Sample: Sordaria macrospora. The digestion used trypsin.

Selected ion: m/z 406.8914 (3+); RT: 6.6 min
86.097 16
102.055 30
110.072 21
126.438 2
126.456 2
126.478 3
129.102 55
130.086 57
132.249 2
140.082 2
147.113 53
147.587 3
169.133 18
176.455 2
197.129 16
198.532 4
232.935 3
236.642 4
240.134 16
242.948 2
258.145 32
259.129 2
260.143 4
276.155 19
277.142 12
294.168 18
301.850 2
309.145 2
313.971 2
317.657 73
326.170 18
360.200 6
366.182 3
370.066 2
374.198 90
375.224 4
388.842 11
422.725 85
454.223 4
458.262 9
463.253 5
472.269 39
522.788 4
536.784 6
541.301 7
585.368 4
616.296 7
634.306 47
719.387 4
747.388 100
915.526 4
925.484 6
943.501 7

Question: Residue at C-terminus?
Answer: Lysine, written K.

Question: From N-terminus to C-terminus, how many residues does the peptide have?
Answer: 10 amino acid residues.

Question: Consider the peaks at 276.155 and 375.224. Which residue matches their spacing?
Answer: Gap of 99.069 observed, consistent with residue mass 99.068 for valine (V).

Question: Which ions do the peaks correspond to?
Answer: 147.113: y1 +K, 276.155: y2 +E, 375.224: y3 +V, 236.642: y4++ +P, 585.368: y5 +L, 463.253: y8++ +PQD, 541.301: y9++ +R, 294.168: b2 +HR, 147.587: b2++, 260.143: b4++ +PQ, 634.306: b5 +D, 317.657: b5++, 747.388: b6 +L, 374.198: b6++, 422.725: b7++ +P, 943.501: b8 +V, 536.784: b9++ +E, 129.102: y1-H2O, 130.086: y1-NH3, 258.145: y2-H2O, 259.129: y2-NH3, 277.142: b2-NH3, 616.296: b5-H2O, 309.145: b5-NH3++, 169.133: internal PV-CO, 197.129: internal PV, 326.170: internal DLP, 86.097: L/I immonium, 102.055: E immonium, 110.072: H immonium

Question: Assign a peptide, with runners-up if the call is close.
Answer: HRPQDLPVEK (prob. 99%)